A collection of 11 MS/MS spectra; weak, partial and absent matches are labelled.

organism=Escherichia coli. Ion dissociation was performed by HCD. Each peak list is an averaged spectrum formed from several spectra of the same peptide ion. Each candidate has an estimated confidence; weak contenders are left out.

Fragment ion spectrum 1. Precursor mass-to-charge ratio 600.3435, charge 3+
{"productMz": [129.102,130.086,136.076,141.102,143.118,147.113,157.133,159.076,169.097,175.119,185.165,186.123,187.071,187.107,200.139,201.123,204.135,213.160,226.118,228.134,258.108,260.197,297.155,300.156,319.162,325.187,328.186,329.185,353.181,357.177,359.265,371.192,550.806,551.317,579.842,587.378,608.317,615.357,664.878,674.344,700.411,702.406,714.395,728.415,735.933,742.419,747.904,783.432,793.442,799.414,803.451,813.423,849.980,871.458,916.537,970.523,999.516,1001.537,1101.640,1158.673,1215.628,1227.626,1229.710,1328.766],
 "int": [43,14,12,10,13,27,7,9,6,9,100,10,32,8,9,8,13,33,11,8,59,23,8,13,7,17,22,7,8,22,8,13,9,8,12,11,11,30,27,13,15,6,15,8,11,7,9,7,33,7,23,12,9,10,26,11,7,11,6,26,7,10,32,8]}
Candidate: VLDAAVAGK(+58.01)ITDVEVLK (confidence 99%)
Protein match: Elongation factor Ts (tsf, P0A6P1)
Order not shown by the fragments: V1-L2, A4-K9, V13-E14
Interpreted peaks: y1-H2O (129.102) | y1-NH3 (130.086) | y1 (147.113) | a2 (185.165) | b2 (213.160) | int(VAG) (228.134) | int(DAA) (258.108) | y2 (260.197) | int(LDA) (300.156) | b3 (328.186) | b3 M+1 (329.185) | int(DAAV) (357.177) | y3 (359.265) | int(LDAA) (371.192) | b6-H2O (551.317) | y5 (587.378) | y6 (702.406) | y7 (803.451) | y8 (916.537)

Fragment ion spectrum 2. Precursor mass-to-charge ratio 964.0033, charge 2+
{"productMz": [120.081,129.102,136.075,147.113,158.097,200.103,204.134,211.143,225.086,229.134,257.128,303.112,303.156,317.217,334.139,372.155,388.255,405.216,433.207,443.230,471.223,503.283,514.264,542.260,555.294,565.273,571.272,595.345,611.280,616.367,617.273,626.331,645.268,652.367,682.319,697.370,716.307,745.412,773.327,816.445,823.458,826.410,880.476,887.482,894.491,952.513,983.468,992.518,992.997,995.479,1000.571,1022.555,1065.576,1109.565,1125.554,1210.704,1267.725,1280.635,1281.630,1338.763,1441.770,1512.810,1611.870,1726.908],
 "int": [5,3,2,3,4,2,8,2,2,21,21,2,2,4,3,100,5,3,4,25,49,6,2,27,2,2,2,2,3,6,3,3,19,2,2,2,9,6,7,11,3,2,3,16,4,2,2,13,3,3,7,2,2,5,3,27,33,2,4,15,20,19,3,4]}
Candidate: FADVAC(-18.01)AGPLLAAELDALGK (confidence 99%)
Protein match: Phosphoglycerate kinase (pgk, P0A799)
Order not shown by the fragments: F1-D3, A5-C6, P9-L10
Interpreted peaks: imm F (120.081) | y1-H2O (129.102) | y1 (147.113) | y2 (204.134) | y3 (317.217) | b3 (334.139) | y4 (388.255) | a4 (405.216) | b4 (433.207) | y5 (503.283) | int(PLLAAE) (595.345) | y6 (616.367) | y7 (745.412) | y8 (816.445) | y9 (887.482) | y10 (1000.571) | y12 (1210.704) | y13 (1267.725) | y14 (1338.763)

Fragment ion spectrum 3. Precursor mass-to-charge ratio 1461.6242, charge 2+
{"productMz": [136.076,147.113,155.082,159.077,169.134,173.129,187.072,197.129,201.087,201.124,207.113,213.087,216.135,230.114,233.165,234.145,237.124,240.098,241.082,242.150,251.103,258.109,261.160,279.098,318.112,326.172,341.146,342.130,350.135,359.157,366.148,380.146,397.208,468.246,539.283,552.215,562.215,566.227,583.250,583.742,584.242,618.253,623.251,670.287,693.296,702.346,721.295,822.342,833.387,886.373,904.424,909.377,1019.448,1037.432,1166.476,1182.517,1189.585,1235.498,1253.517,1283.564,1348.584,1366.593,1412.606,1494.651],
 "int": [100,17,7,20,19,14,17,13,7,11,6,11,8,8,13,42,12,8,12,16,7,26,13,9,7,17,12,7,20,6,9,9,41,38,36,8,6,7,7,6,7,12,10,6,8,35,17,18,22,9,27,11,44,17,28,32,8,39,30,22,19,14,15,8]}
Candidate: DAYSFHTSQESLQETYDAM(+15.99)YAAYSK (confidence 99%)
Protein match: Proline--tRNA ligase (proS, P16659)
Order not shown by the fragments: D1-A2, S4-H6, E14-M19
Interpreted peaks: imm Y (136.076) | y1 (147.113) | a2 (159.077) | int(SL-CO) (173.129) | b2 (187.072) | int(SL) (201.124) | y2-H2O (216.135) | int(QE-CO) (230.114) | y2 (234.145) | int(QE-H2O) (240.098) | int(LQ) (242.150) | int(YS) (251.103) | int(QE) (258.109) | int(YD) (279.098) | int(QET-H2O) (341.146) | b3 (350.135) | int(QET) (359.157) | int(TYD) (380.146) | y3 (397.208) | y4 (468.246) | y5 (539.283) | b5-H2O (566.227) | a6 (693.296) | y6 (702.346) | b6 (721.295) | b7 (822.342) | b8 (909.377) | b9 (1037.432) | b10 (1166.476) | b11-H2O (1235.498) | b11 (1253.517) | b12-H2O (1348.584) | b12 (1366.593) | b13 (1494.651)

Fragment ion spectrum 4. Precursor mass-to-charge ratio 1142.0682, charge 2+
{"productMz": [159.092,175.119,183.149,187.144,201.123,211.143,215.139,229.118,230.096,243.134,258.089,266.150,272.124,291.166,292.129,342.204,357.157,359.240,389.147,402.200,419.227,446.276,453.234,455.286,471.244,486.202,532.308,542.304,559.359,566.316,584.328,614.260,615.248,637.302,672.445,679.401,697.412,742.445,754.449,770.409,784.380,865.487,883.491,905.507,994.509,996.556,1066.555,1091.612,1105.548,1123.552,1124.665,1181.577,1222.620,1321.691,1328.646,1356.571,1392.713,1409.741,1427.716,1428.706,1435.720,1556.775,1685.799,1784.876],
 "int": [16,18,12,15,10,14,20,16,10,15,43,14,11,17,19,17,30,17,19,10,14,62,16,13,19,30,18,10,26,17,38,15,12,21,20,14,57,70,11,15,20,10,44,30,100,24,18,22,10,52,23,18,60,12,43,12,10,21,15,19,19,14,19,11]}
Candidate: TLSDWDGVW(+3.99)QSVYPLLQSGK (confidence 90%)
Protein match: Metal-binding protein ZinT (zinT, P76344)
Order not shown by the fragments: T1-L2, S3-V8, W9-Q10, S11-V12, P14-L15, S18-K20
Interpreted peaks: imm W (159.092) | a2 (187.144) | b2 (215.139) | y3 (291.166) | y4-NH3 (402.200) | y4 (419.227) | y5 (532.308) | y7 (742.445) | y8 (905.507) | y10 (1091.612) | y12-NH3 (1392.713) | y12 (1409.741)

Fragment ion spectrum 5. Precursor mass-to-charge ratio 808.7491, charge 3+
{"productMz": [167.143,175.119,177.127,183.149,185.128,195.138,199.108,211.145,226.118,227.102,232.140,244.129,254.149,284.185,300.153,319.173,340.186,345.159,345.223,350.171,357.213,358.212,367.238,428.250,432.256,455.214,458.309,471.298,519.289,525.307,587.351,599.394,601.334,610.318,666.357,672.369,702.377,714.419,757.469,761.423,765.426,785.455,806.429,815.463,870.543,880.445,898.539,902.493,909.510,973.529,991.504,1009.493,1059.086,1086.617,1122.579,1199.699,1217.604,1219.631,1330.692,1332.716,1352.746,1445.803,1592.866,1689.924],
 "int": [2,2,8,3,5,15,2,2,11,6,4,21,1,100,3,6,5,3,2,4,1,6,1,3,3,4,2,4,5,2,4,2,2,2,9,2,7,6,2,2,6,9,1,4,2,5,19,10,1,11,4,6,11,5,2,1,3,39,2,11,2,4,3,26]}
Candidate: MYKENITESEILASLDELIGR (confidence 90%)
Order not shown by the fragments: M1-E10
Interpreted peaks: y1 (175.119) | y2 (232.140) | y3 (345.223) | y4 (458.309) | y5 (587.351) | y6 (702.377) | y7 (815.463) | y8 (902.493) | y9 (973.529) | y10 (1086.617) | y11 (1199.699)

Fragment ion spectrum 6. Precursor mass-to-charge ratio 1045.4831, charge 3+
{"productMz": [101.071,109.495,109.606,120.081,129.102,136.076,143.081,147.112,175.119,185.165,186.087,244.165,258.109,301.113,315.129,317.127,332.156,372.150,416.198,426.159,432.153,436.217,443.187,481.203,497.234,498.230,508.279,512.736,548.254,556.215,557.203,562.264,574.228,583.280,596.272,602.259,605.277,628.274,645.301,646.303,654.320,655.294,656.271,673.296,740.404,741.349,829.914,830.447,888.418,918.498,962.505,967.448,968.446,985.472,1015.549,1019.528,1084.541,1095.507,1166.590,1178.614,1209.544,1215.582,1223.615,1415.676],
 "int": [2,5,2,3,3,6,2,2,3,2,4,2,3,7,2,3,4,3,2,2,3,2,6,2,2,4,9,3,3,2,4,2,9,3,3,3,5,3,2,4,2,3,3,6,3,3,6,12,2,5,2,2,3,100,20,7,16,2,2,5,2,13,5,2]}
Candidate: M(+15.99)LPDDIGDWYVRAADGQMVPFSAFSSSR (confidence 65%); alternatively MLPDDIGDW(+15.99)YVRAADGQMVPFSAFSSSR (confidence 20%)
Localization is not certain.
Protein match: Multidrug efflux pump subunit AcrB (acrB, P31224)
Interpreted peaks (top candidate): imm Q (101.071) | imm F (120.081) | imm Y (136.076) | int(AA) (143.081) | y1 (175.119) | int(GQ) (186.087) | int(AAD) (258.109) | int(DGQ) (301.113) | int(AADG) (315.129) | int(GQM) (317.127) | y3-NH3 (332.156) | int(ADGQ) (372.150) | int(GQMV) (416.198) | int(DGQM) (432.153) | y4 (436.217) | y5 (583.280) | y6 (654.320) | y7 (741.349) | y8 (888.418) | y9-NH3 (968.446) | y9 (985.472) | y10 (1084.541) | y11 (1215.582)

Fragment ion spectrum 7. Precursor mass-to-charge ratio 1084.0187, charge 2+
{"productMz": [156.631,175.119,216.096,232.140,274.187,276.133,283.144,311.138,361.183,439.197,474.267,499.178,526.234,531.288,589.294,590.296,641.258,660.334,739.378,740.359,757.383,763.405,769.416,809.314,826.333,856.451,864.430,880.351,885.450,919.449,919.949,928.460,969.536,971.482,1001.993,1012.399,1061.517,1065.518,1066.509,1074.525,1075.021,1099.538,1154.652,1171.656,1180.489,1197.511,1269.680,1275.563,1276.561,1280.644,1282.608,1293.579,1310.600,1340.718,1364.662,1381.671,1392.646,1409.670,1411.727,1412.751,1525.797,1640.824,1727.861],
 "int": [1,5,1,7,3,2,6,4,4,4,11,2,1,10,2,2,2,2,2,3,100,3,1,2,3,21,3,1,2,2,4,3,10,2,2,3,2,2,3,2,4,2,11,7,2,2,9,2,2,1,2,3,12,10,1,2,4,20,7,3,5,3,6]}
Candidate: YFQSDNAADK(+58.01)LVPEGIEGR (confidence 99%)
Protein match: Inosine-5'-monophosphate dehydrogenase (guaB, P0ADG7)
Order not shown by the fragments: Y1-F2, N6-A7, A8-D9
Interpreted peaks: y1 (175.119) | int(QS) (216.096) | y2 (232.140) | int(FQ) (276.133) | a2 (283.144) | b2 (311.138) | y3 (361.183) | b3 (439.197) | y4 (474.267) | b4 (526.234) | y5 (531.288) | b5 (641.258) | y6 (660.334) | y7-H2O (739.378) | y7-NH3 (740.359) | y7 (757.383) | b7-NH3 (809.314) | b7 (826.333) | y8 (856.451) | b8-NH3 (880.351) | y17-H2O++ (919.949) | y9 (969.536) | b9 (1012.399) | prec-H2O++ (1075.021) | b10-H2O (1180.489) | b11-H2O (1293.579) | b12-H2O (1392.646)

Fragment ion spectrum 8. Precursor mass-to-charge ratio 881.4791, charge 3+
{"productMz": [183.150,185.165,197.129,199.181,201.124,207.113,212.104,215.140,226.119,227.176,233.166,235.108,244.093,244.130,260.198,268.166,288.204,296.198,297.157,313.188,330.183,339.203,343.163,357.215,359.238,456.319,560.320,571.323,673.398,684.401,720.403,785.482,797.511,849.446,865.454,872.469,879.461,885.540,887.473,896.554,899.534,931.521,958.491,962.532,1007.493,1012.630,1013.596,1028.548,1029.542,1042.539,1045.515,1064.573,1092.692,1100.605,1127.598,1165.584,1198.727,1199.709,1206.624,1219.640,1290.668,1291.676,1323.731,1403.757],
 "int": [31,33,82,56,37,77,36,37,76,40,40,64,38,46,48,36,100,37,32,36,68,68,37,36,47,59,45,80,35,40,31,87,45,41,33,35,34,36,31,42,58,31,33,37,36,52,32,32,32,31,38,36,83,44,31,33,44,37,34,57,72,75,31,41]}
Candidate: SFVAQGVDAIFIAPVVAT(+27.99)GWEPVLK (confidence 85%)
Protein match: Galactofuranose-binding protein YtfQ (ytfQ, P39325)
Order not shown by the fragments: S1-F2, V3-A13, P14-V16, A17-E21, P22-V23, L24-K25
Interpreted peaks: a2 (207.113) | b2 (235.108) | y2 (260.198) | y4 (456.319) | y9 (1028.548) | y9 M+1 (1029.542) | y12 (1323.731)

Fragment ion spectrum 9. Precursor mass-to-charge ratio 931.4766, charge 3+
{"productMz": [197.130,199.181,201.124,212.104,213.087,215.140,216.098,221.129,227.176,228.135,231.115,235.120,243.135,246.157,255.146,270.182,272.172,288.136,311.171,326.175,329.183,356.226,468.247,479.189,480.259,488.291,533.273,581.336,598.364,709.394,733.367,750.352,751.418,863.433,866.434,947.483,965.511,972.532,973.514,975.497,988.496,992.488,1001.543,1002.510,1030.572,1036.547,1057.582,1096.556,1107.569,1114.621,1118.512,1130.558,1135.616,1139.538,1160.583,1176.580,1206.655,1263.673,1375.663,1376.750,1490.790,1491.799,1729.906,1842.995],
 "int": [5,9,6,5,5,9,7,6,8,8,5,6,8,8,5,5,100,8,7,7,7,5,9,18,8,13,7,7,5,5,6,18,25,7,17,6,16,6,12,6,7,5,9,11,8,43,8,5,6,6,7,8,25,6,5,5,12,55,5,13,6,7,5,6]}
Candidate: LAQEYEIPLAQTVAIGDGANDLPMIK with a sodium ion in place of a proton (+21.982 Da); the site is not settled (confidence 60%)
Interpreted peaks: y4 (488.291) | y11 (1130.558)

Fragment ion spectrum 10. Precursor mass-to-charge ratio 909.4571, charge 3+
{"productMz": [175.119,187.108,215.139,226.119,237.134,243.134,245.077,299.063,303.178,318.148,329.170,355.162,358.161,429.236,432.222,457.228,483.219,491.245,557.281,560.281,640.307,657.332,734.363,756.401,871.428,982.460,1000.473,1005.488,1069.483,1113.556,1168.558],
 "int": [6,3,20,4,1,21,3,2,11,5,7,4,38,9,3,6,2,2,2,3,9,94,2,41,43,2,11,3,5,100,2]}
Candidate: M(+15.99)VYAPTQEHGKQVKIEDVPQEQR (confidence 80%); alternatively MVYAPTQEH(+15.99)GKQVKIEDVPQEQR (confidence 5%)
Localization is not certain.
Protein match: Phosphoenolpyruvate synthase (ppsA, P23538)
Interpreted peaks (top candidate): y1 (175.119) | int(IE-CO) (215.139) | int(PQ) (226.119) | int(IE) (243.134) | int(ED) (245.077) | y2 (303.178) | y5++ (329.170) | int(PQE) (355.162) | int(IED) (358.161) | y3 (432.222) | int(IEDV) (457.228) | int(PQEQ) (483.219) | y9++ (557.281) | y4 (560.281) | y5-NH3 (640.307) | y5 (657.332) | b13-H2O++ (734.363) | y6 (756.401) | y7 (871.428) | y8-H2O (982.460) | y8 (1000.473) | y9 (1113.556)

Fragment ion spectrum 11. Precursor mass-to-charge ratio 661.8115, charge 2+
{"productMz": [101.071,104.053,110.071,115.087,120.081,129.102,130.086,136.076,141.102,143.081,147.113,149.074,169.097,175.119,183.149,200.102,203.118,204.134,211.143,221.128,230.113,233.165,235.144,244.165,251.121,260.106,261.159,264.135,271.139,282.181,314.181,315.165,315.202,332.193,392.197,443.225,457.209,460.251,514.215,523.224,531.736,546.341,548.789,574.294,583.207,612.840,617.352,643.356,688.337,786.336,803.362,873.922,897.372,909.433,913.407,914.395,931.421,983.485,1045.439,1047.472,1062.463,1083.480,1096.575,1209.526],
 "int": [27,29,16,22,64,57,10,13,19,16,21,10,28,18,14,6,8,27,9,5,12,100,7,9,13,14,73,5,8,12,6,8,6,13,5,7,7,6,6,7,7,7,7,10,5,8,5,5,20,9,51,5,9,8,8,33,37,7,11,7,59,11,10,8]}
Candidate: LFMQDNNQQGK (confidence 99%)
Protein match: Flagellar secretion chaperone FliS (fliS, P26608)
Order not shown by the fragments: none
Interpreted peaks: imm Q (101.071) | imm M (104.053) | imm F (120.081) | y1-H2O (129.102) | y1-NH3 (130.086) | y1 (147.113) | y2 (204.134) | a2 (233.165) | int(MQ) (260.106) | b2 (261.159) | y3-H2O (314.181) | y3-NH3 (315.165) | y3 (332.193) | b3 (392.197) | y4-NH3 (443.225) | y8-H2O++ (457.209) | y4 (460.251) | y9-NH3++ (523.224) | y9++ (531.736) | y5 (574.294) | y6 (688.337) | y7-NH3 (786.336) | y7 (803.362) | y8-H2O (913.407) | y8-NH3 (914.395) | y8 (931.421) | y9-NH3 (1045.439) | y9 (1062.463) | y10 (1209.526)